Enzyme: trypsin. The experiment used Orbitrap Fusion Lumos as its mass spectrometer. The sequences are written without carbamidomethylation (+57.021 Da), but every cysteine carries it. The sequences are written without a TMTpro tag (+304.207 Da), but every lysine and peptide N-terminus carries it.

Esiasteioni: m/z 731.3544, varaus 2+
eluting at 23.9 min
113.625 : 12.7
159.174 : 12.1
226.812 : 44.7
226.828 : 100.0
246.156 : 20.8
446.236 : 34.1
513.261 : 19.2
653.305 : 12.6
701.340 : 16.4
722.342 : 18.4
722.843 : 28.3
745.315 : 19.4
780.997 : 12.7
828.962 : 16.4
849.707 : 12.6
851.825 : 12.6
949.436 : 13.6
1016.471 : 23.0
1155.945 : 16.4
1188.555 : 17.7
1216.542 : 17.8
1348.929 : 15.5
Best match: GEPGHPDAEAR and a sodium ion in place of a proton (+21.982 Da), position not fixed by the fragments, probability 40%
Precursor neutral mass: 1460.694 Da
Explained peaks: y2 = 246.156, y4 = 446.236, b2 = 513.261, p-H2O^2+ = 722.342, p-NH3^2+ = 722.843, y9 = 949.436, b7 = 1016.471, a9 = 1188.555, b9 = 1216.542